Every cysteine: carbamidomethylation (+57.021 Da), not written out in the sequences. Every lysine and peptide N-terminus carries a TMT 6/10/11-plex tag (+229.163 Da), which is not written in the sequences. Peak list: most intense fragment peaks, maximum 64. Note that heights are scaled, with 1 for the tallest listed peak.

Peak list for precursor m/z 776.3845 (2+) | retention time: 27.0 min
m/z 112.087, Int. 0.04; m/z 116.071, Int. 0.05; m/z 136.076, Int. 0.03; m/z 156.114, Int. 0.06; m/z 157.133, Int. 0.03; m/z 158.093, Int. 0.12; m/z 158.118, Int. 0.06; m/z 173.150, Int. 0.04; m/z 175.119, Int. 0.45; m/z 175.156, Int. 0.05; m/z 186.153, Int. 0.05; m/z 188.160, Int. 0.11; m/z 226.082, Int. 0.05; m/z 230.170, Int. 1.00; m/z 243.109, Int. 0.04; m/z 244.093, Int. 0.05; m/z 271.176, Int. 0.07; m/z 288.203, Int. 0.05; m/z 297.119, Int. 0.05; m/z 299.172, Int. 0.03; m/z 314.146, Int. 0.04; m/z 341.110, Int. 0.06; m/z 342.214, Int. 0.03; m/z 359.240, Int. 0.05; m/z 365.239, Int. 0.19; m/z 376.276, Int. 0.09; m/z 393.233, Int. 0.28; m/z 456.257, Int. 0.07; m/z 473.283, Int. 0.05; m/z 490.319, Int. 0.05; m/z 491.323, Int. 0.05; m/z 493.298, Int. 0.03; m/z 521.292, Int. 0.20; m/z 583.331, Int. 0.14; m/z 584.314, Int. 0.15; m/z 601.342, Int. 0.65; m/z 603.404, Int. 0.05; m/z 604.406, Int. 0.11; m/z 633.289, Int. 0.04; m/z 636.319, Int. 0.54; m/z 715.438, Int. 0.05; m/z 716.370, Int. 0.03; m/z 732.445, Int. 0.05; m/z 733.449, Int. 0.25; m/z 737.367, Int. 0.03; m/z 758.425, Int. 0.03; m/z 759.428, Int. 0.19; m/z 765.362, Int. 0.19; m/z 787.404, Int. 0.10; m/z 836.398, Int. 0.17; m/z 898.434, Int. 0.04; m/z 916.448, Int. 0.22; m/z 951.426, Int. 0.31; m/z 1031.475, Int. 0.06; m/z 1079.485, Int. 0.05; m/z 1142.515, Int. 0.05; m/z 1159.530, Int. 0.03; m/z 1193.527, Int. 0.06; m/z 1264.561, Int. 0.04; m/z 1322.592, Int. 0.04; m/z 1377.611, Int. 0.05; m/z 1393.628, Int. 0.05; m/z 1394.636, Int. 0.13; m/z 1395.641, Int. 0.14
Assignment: YQDEADQNALR
Estimated probability: 99%
Modified residues: only the fixed ones
Elemental formula: C62[13C]4H103N18[15N]O24
Calculated monoisotopic mass: 1550.7528 Da
Share of listed intensity explained: 72%
Bond coverage: 10 of 10
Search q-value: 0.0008
Taxon: Mus musculus
Precursor neutral mass: 1550.754 Da
Matched peaks:
- 112.087: imm(R-NH3)
- 136.076: imm(Y)
- 158.093: y1-NH3
- 175.119: y1
- 230.170: whole tag
- 243.109: internal QN
- 244.093: internal QD
- 271.176: y2-NH3
- 288.203: y2
- 299.172: internal NAL
- 314.146: internal QNA
- 342.214: y3-NH3
- 359.240: y3
- 365.239: a1
- 393.233: b1
- 456.257: y4-NH3
- 473.283: y4
- 493.298: a2
- 521.292: b2
- 584.314: y5-NH3
- 601.342: y5
- 636.319: b3
- 716.370: y6
- 737.367: a4
- 765.362: b4
- 787.404: y7
- 836.398: b5
- 898.434: y8-H2O
- 916.448: y8
- 951.426: b6
- 1031.475: y9
- 1079.485: b7
- 1142.515: y10-NH3
- 1159.530: y10
- 1193.527: b8
- 1264.561: b9

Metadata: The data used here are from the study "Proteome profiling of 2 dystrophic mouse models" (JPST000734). The biological material was derived from Mus musculus. Conditions of this sample: strain: C57BL/6 background; material: tibialis anterior muscle; health: mixed: healthy and Duchenne muscular dystrophy models; multiplexed genotypes: wild type, mdx, mdx52 (3 mice each); fraction: IEF fraction 13. Enzyme: trypsin. The measurements used Q Exactive as the mass spectrometer and HCD for fragmentation.